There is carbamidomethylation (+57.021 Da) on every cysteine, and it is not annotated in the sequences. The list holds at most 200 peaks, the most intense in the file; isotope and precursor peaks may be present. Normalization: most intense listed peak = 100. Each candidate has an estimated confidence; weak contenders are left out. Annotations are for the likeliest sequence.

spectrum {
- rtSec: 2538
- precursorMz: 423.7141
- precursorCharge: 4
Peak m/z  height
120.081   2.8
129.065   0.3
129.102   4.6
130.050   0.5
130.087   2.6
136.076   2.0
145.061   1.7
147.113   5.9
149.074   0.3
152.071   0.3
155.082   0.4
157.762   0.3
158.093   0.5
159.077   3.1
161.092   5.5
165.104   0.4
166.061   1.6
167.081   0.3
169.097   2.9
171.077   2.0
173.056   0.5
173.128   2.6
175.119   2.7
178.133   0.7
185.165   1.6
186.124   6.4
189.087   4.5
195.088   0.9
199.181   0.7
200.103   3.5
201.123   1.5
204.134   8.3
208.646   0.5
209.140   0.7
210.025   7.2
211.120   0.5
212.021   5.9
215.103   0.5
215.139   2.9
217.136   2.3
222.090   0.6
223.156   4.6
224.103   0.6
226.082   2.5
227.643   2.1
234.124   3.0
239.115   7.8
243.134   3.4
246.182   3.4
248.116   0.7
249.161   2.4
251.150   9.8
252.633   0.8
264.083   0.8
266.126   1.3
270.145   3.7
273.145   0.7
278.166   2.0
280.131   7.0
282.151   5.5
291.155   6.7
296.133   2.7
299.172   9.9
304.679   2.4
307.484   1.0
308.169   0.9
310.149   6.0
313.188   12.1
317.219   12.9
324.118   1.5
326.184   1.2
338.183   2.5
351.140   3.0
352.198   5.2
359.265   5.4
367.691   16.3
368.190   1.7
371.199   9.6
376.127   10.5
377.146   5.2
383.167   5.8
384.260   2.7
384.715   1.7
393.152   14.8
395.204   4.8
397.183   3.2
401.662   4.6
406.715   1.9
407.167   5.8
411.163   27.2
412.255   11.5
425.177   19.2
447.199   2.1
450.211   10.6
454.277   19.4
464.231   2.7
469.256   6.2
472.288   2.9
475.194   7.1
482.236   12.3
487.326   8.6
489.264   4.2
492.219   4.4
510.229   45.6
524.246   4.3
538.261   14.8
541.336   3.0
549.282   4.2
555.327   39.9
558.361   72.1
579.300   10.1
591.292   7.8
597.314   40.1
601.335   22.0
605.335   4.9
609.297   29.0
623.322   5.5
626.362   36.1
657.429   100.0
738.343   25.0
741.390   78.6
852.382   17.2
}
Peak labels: 147.113 = y1, 204.134 = y2, 317.219 = y3, 454.277 = y4, 227.643 = y4^2+, 555.327 = y5, 278.166 = y5^2+, 626.362 = y6, 741.390 = y7, 371.199 = y7^2+, 173.056 = b2, 411.163 = b4, 510.229 = b5, 609.297 = b6, 738.343 = b7, 852.382 = b8, 129.102 = y1-H2O, 130.087 = y1-NH3, 186.124 = y2-H2O, 304.679 = y6-H2O^2+, 393.152 = b4-H2O, 492.219 = b5-H2O, 591.292 = b6-H2O, 145.061 = a2, 383.167 = a4, 482.236 = a5, 296.133 = int GTH, 310.149 = int ATH, 338.183 = int THV, 352.198 = int THI, 395.204 = int GTHV, 425.177 = int DATH
Candidates: {"DGTHVVENVDATHIGK": "confident, 99%"}
Molecular formula: C71H114N22O26
Monoisotopic mass: 1690.8275 Da
Backbone bonds with an ion: 13 of 15
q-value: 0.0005
Protein match: Coagulation factor XIII A chain (F13A1, P00488)
Neutral mass: 1690.827 Da

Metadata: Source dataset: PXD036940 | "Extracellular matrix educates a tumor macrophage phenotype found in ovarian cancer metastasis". Sample source (organism): Homo sapiens. Sample conditions: clinical group: ovarian cancer metastasis; extract: ECM enrichment, urea solubilization, trypsin digest. The digestion used trypsin. Which instrument? Q Exactive.